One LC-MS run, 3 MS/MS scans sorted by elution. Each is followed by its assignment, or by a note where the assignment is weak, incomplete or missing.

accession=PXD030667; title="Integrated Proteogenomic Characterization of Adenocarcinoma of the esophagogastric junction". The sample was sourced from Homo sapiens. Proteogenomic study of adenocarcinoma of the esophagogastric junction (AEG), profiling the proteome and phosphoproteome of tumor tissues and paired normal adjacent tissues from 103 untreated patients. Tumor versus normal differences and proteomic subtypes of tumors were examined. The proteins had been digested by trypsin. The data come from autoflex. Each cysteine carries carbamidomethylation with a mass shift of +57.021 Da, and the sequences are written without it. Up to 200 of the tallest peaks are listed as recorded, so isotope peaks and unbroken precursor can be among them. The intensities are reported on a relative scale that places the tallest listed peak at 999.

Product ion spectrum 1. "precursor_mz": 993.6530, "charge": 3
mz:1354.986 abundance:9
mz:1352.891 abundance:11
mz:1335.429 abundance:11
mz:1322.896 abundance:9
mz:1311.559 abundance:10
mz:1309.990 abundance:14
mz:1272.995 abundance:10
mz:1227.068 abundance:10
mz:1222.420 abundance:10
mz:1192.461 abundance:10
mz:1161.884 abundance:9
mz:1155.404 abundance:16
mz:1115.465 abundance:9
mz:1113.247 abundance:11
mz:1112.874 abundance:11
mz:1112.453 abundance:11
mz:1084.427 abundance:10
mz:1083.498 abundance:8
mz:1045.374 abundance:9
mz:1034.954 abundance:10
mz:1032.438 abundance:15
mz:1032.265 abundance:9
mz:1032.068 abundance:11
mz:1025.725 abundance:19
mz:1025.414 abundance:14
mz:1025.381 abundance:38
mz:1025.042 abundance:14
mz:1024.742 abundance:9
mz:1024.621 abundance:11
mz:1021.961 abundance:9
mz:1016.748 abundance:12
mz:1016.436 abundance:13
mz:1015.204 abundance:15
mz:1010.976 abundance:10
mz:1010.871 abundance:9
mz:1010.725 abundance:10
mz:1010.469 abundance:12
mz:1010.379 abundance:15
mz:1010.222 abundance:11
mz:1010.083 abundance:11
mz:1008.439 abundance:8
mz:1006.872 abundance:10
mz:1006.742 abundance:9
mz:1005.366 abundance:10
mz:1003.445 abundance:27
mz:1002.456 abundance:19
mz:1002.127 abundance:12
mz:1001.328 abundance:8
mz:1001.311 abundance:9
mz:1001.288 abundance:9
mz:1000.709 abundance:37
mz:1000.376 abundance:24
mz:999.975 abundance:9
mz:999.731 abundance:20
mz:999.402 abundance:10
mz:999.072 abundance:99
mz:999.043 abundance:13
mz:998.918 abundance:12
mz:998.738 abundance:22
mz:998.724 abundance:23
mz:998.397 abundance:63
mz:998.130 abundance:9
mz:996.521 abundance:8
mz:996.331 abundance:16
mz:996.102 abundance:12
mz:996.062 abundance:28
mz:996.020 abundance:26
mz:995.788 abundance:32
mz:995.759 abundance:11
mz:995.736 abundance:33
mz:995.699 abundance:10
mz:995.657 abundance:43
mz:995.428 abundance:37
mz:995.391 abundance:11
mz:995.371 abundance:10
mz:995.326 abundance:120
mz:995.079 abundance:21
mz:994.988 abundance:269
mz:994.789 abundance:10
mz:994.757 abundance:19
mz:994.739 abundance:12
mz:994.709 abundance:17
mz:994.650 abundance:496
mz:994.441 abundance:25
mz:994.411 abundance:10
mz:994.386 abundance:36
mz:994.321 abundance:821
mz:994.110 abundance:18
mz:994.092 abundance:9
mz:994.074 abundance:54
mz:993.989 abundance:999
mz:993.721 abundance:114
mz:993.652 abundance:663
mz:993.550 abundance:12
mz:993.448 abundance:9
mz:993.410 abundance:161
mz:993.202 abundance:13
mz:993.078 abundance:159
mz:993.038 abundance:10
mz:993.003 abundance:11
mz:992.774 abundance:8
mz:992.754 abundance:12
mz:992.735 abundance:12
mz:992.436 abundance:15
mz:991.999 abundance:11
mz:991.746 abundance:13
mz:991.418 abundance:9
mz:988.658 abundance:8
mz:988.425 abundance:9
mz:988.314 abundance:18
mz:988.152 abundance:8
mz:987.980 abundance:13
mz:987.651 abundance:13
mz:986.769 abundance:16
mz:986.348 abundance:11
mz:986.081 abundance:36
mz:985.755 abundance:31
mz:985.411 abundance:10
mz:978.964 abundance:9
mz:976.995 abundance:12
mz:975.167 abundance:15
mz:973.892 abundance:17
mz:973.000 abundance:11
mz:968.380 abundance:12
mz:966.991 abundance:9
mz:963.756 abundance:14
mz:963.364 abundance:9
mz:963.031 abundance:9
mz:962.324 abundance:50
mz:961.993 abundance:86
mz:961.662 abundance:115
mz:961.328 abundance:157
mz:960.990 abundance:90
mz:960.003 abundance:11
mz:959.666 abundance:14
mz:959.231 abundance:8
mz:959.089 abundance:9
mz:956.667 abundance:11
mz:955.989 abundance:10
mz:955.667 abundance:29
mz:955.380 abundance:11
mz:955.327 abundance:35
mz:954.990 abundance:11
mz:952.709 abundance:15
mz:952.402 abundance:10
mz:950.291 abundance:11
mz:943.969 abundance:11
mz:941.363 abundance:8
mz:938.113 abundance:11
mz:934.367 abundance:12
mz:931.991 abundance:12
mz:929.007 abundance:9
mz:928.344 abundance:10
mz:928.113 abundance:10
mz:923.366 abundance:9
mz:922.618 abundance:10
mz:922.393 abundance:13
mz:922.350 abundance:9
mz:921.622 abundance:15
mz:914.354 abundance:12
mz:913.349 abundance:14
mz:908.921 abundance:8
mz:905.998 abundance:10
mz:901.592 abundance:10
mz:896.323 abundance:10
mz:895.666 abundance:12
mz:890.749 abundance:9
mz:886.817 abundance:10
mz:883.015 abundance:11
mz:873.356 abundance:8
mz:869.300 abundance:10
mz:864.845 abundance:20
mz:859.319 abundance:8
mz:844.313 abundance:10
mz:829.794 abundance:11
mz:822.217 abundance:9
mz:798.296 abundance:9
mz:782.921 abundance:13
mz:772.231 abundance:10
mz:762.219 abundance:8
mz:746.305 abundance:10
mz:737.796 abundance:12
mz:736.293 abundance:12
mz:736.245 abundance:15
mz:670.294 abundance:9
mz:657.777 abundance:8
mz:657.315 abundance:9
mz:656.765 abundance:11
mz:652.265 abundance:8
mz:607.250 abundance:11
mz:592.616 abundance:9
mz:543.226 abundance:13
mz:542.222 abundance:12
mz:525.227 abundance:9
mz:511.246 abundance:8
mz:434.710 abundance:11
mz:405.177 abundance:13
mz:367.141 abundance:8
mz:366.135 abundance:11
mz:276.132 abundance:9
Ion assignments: y9++ = 542.222, y14++ = 864.845, y15++ +D = 922.350, b3 +AFG = 276.132, b4 +E = 405.177, y8-H2O = 1008.439, y15-H2O++ = 913.349, y19-H3PO4++ = 1155.404, b7-H2O = 822.217, parent-H3PO4+++ = 960.990, parent-H2O+++ = 987.651, parent+++ = 993.652, parent-H3PO4+++ iso1 = 961.328, parent-H3PO4+++ iso2 = 961.662, parent-H3PO4+++ iso3 = 961.993, parent-H2O+++ iso1 = 987.980, parent-H2O+++ iso2 = 988.314, parent+++ iso1 = 993.989
Leading candidate: AFGES(+79.97)S(+79.97)TES(+79.97)DEEEEEGCGHTHCVR
ID confidence: 20%
Alternative assignments: AFGES(+79.97)ST(+79.97)ES(+79.97)DEEEEEGCGHTHCVR (confidence 20%); AFGES(+79.97)S(+79.97)T(+79.97)ESDEEEEEGCGHTHCVR (confidence 5%)
The site of the modification is ambiguous.
Precursor neutral mass: 2977.937 Da

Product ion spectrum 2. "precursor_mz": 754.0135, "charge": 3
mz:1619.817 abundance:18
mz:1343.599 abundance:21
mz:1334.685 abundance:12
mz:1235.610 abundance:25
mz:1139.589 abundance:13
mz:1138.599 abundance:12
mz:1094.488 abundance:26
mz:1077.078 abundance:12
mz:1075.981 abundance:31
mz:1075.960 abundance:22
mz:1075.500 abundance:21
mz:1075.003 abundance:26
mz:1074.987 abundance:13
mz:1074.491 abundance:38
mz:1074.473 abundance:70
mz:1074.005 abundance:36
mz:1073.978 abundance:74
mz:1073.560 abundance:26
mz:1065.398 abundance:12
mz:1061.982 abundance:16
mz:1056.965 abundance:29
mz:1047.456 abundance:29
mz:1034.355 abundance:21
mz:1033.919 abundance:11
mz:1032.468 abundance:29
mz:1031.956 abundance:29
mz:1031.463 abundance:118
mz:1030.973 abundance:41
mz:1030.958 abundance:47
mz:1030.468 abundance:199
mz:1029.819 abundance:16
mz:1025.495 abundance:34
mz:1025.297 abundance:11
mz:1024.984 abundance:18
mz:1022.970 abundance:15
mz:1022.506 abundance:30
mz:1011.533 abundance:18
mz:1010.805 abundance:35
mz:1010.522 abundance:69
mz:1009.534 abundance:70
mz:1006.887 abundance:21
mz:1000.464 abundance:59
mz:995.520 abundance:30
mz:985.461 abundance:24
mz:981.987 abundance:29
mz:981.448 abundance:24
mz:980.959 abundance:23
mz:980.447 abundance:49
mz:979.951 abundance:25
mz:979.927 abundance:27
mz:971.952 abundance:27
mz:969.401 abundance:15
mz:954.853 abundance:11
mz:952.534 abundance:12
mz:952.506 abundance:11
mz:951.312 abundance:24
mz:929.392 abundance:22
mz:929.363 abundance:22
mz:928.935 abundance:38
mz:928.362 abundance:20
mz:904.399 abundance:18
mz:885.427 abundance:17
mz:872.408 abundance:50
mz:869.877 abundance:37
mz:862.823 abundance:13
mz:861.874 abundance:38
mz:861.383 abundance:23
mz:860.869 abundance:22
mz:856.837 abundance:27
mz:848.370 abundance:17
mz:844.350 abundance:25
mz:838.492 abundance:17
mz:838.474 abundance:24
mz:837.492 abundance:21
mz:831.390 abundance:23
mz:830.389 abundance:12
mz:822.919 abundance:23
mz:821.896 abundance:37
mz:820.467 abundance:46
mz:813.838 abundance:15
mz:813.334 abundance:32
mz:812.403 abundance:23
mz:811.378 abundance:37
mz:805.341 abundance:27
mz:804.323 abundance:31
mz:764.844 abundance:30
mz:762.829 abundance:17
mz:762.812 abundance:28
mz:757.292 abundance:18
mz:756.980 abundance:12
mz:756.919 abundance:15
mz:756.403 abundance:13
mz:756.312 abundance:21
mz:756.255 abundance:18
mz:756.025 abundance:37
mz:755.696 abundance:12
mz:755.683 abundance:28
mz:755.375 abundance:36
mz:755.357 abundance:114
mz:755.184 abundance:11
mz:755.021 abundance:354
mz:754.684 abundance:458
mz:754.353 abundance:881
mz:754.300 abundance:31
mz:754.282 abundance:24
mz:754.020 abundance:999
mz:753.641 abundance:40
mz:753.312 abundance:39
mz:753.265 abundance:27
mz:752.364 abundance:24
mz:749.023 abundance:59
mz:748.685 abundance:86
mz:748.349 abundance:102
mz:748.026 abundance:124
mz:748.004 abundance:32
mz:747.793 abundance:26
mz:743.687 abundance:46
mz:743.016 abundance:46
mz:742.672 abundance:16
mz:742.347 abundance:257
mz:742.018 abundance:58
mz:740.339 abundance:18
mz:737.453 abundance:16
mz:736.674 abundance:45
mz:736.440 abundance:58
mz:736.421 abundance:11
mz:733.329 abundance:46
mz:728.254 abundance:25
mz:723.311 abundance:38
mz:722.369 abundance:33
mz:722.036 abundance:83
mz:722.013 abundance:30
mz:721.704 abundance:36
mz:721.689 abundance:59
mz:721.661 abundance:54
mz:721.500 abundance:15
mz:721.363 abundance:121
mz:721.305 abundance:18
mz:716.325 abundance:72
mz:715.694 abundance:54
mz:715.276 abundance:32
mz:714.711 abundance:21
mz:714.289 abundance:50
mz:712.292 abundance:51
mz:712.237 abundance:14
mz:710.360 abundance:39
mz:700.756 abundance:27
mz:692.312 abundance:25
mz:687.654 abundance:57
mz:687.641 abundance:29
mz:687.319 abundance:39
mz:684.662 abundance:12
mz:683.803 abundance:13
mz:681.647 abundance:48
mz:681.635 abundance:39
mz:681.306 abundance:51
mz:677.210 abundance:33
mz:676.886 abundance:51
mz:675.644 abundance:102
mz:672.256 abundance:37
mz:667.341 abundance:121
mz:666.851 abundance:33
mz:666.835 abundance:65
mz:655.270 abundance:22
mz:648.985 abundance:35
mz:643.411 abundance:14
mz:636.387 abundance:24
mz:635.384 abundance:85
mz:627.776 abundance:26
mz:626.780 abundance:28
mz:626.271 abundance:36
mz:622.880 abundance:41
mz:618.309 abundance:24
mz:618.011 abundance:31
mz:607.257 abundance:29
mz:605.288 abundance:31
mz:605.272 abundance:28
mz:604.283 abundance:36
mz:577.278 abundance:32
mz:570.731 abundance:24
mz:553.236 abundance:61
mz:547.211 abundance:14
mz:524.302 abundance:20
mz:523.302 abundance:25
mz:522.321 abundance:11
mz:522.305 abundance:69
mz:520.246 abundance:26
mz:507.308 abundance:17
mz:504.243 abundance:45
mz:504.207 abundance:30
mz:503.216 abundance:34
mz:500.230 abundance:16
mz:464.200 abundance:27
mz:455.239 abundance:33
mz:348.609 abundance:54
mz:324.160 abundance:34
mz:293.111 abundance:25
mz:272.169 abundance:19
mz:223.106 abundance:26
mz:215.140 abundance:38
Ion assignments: y4 = 522.305, y5 +L = 635.384, y6 +T = 736.440, y7 +T = 837.492, y8 +D = 952.506, y9 +G = 1009.534, y11 +PE = 1235.610, y11++ = 618.309, y12++ +P = 666.851, y17++ = 979.951, y18++ +T = 1030.468, y18+++ = 687.319, y19++ +S = 1073.978, y19+++ = 716.325, b6 = 605.272, b8 +RS(+79.97) = 928.362, b11++ +PPE = 626.271, b13++ +GD = 712.292, b14++ +T = 762.812, b15++ +T = 813.334, b16++ +L = 869.877, y7-NH3 = 820.467, y15-H3PO4++ = 822.919, y19-H3PO4++ = 1024.984, b5-H2O = 500.230, b8-H3PO4 = 830.389, b9-H2O++ = 504.207, b10-NH3++ = 553.236, b11-H3PO4++ = 577.278, b15-H2O++ = 804.323, b16-H2O++ = 860.869, parent-H3PO4+++ = 721.363, parent-H2O+++ = 748.026, parent-NH3+++ = 748.349, parent+++ = 754.020, y5 iso1 = 636.387, y18+++ iso1 = 687.654, parent-NH3+++ iso1 = 748.685, parent-NH3+++ iso2 = 749.023, parent+++ iso1 = 754.353, parent+++ iso2 = 754.684, parent+++ iso3 = 755.021, b15++ iso1 = 813.838, y7 iso1 = 838.492, b8 iso1 = 929.363, y17++ iso1 = 980.447, y19-H3PO4++ iso1 = 1025.495, y18++ iso1 = 1030.973, y19++ iso1 = 1074.473
Leading candidate: ISTSESRS(+79.97)PPEGDTTLFLSR
ID confidence: 70%
Alternative assignments: ISTS(+79.97)ESRSPPEGDTTLFLSR (confidence 15%); ISTSES(+79.97)RSPPEGDTTLFLSR (confidence 15%)
The site of the modification is ambiguous.
Protein match: Death-inducer obliterator 1 (DIDO1, Q9BTC0) | Position in protein: 1033-1052 | Organism: Homo sapiens | Precursor neutral mass: 2259.019 Da

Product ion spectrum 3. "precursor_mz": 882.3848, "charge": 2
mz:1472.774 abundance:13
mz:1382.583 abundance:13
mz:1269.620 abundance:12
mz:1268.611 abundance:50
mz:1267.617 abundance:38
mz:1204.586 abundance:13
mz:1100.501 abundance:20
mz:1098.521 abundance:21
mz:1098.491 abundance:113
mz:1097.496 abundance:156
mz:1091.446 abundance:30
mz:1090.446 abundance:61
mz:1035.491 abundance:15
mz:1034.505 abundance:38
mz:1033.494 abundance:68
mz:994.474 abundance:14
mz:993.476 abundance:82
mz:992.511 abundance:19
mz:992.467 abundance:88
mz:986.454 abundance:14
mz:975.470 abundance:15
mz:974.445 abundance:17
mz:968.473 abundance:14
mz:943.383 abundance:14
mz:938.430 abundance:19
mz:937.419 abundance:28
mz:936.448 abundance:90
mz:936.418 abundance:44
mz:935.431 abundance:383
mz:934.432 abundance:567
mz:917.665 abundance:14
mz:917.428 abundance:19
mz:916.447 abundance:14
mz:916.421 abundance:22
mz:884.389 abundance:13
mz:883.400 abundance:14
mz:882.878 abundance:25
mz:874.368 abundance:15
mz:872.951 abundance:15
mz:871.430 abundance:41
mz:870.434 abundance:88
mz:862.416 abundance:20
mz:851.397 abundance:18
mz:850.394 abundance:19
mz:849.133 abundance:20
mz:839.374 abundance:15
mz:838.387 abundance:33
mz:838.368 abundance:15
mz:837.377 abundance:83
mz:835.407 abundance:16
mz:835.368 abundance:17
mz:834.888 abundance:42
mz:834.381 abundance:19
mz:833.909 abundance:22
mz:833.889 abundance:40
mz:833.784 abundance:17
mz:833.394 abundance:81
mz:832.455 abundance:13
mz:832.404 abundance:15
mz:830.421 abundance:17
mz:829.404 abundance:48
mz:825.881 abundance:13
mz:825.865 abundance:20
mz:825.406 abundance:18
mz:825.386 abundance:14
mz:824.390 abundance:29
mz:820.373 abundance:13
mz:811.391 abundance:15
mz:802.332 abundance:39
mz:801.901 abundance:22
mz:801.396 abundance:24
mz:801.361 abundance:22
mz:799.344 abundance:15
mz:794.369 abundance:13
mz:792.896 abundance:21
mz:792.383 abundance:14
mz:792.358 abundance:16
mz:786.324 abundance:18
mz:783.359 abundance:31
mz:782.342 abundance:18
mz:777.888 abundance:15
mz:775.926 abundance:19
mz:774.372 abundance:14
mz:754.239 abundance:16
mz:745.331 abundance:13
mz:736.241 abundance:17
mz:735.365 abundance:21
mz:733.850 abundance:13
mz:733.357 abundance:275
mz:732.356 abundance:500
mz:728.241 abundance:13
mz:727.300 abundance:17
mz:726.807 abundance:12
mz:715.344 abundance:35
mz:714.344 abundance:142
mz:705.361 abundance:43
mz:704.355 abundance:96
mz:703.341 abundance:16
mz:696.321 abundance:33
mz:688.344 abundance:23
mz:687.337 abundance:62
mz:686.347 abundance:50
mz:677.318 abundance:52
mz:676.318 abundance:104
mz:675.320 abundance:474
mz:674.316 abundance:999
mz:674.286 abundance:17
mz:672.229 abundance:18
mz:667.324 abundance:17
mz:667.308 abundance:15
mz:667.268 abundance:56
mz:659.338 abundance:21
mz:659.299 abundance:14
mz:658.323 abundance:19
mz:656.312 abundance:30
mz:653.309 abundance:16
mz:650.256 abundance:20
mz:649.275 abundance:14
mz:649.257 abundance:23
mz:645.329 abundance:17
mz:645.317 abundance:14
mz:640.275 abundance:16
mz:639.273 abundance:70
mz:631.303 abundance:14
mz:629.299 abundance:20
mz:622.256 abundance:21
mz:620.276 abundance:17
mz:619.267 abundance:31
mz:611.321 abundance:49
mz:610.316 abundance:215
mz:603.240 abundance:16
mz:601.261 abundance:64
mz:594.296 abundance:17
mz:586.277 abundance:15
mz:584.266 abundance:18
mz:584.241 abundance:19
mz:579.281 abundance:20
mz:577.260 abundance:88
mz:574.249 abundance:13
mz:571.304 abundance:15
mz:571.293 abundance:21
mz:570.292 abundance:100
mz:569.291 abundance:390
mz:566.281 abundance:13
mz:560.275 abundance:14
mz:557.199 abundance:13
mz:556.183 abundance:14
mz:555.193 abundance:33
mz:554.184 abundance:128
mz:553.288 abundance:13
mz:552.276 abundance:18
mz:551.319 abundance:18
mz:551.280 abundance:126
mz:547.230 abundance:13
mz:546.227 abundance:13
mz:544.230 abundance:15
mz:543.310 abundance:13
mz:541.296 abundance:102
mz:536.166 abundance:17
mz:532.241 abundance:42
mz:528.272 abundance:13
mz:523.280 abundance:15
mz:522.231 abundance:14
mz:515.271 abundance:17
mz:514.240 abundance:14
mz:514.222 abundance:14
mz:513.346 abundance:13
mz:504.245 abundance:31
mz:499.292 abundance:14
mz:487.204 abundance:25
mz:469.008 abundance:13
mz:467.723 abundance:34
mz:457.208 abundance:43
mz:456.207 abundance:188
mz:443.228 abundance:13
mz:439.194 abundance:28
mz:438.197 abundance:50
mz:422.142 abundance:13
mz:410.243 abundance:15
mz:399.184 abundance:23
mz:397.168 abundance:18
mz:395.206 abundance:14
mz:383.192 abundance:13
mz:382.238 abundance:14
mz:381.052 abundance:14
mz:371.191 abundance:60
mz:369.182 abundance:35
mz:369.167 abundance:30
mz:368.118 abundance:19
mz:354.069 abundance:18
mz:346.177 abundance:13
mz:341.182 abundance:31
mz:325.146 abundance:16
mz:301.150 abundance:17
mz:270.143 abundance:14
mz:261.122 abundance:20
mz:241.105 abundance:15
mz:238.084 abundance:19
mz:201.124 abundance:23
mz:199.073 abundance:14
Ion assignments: y5 = 577.260, y6 +P = 674.316, y7 +Y = 837.377, y8 +P = 934.432, y8++ = 467.723, y9 +Y = 1097.496, b2 +SL = 201.124, b3 +S(+79.97) = 368.118, b5 +EG = 554.184, b6 +L = 667.268, b9 +YPY = 1090.446, y6-CH4SO = 610.316, y6-H2O = 656.312, y8-CH4SO = 870.434, y8-H2O = 916.421, y9-CH4SO = 1033.494, b3-H3PO4 = 270.143, b4-H3PO4 = 399.184, b5-H3PO4 = 456.207, b6-H3PO4 = 569.291, b6-H2O = 649.257, b7-H3PO4 = 732.356, b8-H3PO4 = 829.404, b9-H3PO4 = 992.467, a6 = 639.273, parent-H3PO4++ = 833.394, internal-YP = 261.122, internal-S(+79.97)EG = 354.069, internal-PYPPE = 584.266, b5-H3PO4 iso1 = 457.208, b5 iso1 = 555.193, b6-H3PO4 iso1 = 570.292, b6-H3PO4 iso2 = 571.293, y6-CH4SO iso1 = 611.321, a6 iso1 = 640.275, y6 iso1 = 675.320, y6 iso2 = 676.318, y6 iso3 = 677.318, b7-H3PO4 iso1 = 733.357, parent-H3PO4++ iso1 = 833.889, y7 iso1 = 838.387, y8-CH4SO iso1 = 871.430, y8-H2O iso1 = 917.428, y8 iso1 = 935.431, b9-H3PO4 iso1 = 993.476, b9-H3PO4 iso2 = 994.474, y9-CH4SO iso1 = 1034.505, b9 iso1 = 1091.446, y9 iso1 = 1098.491
Leading candidate: SLS(+79.97)EGLYPYPPEM(+15.99)GK
ID confidence: 75%
Alternative assignments: S(+79.97)LSEGLYPYPPEM(+15.99)GK (confidence 25%)
The site of the modification is ambiguous.
Protein match: Tensin-2 (TNS2, Q63HR2) | Position in protein: 646-660 | Organism: Homo sapiens | Precursor neutral mass: 1762.755 Da